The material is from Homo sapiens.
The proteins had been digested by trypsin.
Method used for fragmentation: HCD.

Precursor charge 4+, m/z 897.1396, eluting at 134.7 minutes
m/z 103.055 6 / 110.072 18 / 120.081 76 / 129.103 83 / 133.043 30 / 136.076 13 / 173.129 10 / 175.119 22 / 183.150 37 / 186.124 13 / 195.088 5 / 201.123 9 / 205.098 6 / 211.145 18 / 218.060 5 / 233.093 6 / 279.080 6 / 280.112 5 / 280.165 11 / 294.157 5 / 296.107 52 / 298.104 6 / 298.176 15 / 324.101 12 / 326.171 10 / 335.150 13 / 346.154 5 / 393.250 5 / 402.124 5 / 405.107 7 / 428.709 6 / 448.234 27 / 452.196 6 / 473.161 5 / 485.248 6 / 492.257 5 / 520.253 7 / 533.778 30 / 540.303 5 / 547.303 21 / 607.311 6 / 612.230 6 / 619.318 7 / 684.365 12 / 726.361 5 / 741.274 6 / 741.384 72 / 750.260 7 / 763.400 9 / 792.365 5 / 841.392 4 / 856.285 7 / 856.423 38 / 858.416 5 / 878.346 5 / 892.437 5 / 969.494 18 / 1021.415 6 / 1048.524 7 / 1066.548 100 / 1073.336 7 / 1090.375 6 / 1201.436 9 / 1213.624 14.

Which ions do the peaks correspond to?
* 175.119 = y1
* 335.150 = y2
* 448.234 = y3
* 547.303 = y4
* 684.365 = y5
* 741.384 = y6
* 856.423 = y7
* 428.709 = y7 2+
* 969.494 = y8
* 485.248 = y8 2+
* 1066.548 = y9
* 533.778 = y9 2+
* 1213.624 = y10
* 607.311 = y10 2+
* 324.101 = b2
* 452.196 = b3
* 612.230 = b4
* 741.274 = b5
* 1073.336 = b8
* 1201.436 = b9
* 1021.415 = b17 2+
* 1048.524 = y9-H2O
* 298.104 = b4-NH3 2+
* 133.043 = a1
* 296.107 = a2
* 173.129 = internal LS-CO
* 183.150 = internal PL-CO
* 186.124 = internal GK
* 195.088 = internal GH
* 201.123 = internal LS
* 211.145 = internal PL
* 218.060 = internal C[Carbamidomethyl]G
* 280.165 = internal PLS-H2O
* 294.157 = internal GHV
* 298.176 = internal PLS
* 326.171 = internal PLD
* 346.154 = internal C[Carbamidomethyl]GK
* 402.124 = internal DDNG
* 405.107 = internal C[Carbamidomethyl]ED
* 520.253 = internal PLDGH
* 540.303 = internal PLSIE
* 619.318 = internal PLDGHV
* 110.072 = imm(H)
* 120.081 = imm(F)
* 136.076 = imm(Y)

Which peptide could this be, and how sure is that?
C[Carbamidomethyl]YKC[Carbamidomethyl]EDC[Carbamidomethyl]GKPLSIEADDNGC[Carbamidomethyl]FPLDGHVLC[Carbamidomethyl]R, very high

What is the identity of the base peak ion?
It is y9 at m/z 1066.548: the last 9 residues (PLDGHVLCR), charge 1+.

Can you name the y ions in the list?
y1, y2, y3, y4, y5, y6, y7, y8, y9 and y10.